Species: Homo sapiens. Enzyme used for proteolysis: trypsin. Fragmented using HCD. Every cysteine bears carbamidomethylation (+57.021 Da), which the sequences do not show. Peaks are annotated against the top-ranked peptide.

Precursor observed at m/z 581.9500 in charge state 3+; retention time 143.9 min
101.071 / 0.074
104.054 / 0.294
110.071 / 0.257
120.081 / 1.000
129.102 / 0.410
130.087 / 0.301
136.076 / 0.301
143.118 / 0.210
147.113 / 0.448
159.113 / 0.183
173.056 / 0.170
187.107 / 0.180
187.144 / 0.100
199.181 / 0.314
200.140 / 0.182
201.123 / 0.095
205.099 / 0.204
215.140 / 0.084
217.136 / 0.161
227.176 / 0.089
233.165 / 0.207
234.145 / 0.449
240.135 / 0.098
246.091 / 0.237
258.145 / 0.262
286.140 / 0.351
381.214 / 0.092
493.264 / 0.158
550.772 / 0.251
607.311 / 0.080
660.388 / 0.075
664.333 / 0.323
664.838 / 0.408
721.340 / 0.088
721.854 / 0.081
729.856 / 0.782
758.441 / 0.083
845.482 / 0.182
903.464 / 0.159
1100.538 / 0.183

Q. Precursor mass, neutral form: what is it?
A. From (m/z − 1.00728) × 3 we get 1742.828 Da.

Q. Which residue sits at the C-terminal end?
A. K (lysine).

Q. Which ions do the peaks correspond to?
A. {"immonium F": 120.08, "y(12)++": 729.86, "y(2)+": 234.15, "y(1)+": 147.11, "y(1)-H2O+": 129.10, "y(11)++ iso1": 664.84, "b(3)+": 286.14, "y(11)++": 664.33, "y(1)-NH3+": 130.09, "immonium Y": 136.08, "immonium M": 104.05, "a(3)+": 258.15, "y(9)++": 550.77, "internal MN": 246.09, "y(9)+": 1100.54, "b(2)+": 173.06, "y(8)++": 493.26, "y(3)+": 381.21, "y(12)-NH3++": 721.34, "y(10)++": 607.31}

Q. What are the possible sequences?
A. DGIMNLN[Deamidated]GRDYIFSK
Estimated confidence: 99%

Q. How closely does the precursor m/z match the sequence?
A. Calc. m/z 581.9505, error -0.9 ppm.